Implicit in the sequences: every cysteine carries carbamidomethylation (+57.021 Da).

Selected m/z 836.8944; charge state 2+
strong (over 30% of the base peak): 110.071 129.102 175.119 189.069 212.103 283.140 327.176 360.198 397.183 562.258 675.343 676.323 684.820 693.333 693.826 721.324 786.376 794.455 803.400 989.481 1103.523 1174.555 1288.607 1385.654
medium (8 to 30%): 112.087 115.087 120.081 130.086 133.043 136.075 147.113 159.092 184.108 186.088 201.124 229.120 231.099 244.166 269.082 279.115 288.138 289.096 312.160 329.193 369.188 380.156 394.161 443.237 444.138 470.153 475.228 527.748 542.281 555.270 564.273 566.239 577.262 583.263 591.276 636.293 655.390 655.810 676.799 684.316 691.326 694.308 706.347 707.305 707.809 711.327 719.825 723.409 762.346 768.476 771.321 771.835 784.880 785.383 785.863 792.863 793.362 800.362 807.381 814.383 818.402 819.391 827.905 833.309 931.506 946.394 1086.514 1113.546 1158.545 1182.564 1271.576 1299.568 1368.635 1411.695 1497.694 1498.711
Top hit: MGVPNANWQLSDANR
Estimated probability: 99%
Elemental formula: C70H109N23O23S
Calculated monoisotopic mass: 1671.7787 Da
Precursor error: -2.7 ppm
Matched intensity: 50%
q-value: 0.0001
Source protein: Phosphatidylinositol-3,5-bisphosphate 3-phosphatase MTMR6 (Mtmr6, Q8VE11)
Position in protein: 137-151
Taxon: Mus musculus
Neutral mass: 1671.774 Da
Stretches of unproven order: M1-G2, A13-N14
Peak annotations: 112.09 = immonium R-NH3 | 159.09 = immonium W | 175.12 = y1 | 184.11 = int. PN-CO | 186.09 = int. NA | 189.07 = b2 | 201.12 = int. LS | 212.10 = int. PN | 283.14 = int. PNA | 288.14 = b3 | 360.20 = y3 | 397.18 = int. PNAN | 475.23 = y4 | 562.26 = y5 | 583.26 = int. PNANW | 636.29 = y11-NH3(2+) | 675.34 = y6 | 684.32 = b7 | 684.82 = y12-NH3(2+) | 693.33 = y12(2+) | 785.38 = y7-H2O | 786.38 = y7-NH3 | 803.40 = y7 | 989.48 = y8 | 1103.52 = y9 | 1174.56 = y10 | 1271.58 = y11-NH3 | 1288.61 = y11 | 1368.64 = y12-NH3 | 1385.65 = y12

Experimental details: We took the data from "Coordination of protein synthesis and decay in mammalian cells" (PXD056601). Organism(s): Mus musculus. The peptides come from proteins digested with trypsin. Spectra from Orbitrap Exploris 480, fragmentation method HCD.